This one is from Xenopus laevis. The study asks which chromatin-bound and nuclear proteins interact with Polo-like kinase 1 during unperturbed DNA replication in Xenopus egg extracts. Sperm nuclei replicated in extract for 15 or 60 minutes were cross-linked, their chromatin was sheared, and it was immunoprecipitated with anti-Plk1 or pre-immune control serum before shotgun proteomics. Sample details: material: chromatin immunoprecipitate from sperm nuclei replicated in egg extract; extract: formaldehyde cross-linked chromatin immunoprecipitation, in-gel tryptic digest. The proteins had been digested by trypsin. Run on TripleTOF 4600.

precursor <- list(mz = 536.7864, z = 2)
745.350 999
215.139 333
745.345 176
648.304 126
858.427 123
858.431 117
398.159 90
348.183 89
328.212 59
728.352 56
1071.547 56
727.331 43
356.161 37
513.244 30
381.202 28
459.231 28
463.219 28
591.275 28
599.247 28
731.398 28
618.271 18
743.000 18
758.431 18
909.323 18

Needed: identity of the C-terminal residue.
Lysine (K).

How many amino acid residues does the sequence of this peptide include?
It contains 10 residues.

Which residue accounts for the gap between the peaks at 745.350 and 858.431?
The peaks are 113.081 apart, matching leucine or isoleucine (L/I) with residue mass 113.084.

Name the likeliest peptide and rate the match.
* TLLPGQDNSK | 99%

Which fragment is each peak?
215.139 is b2+ | 348.183 is y3+ | 463.219 is y4+ | 591.275 is y5+ | 599.247 is int. PGQDNS | 648.304 is y6+ | 727.331 is y7-H2O+ | 745.350 is y7+ | 858.431 is y8+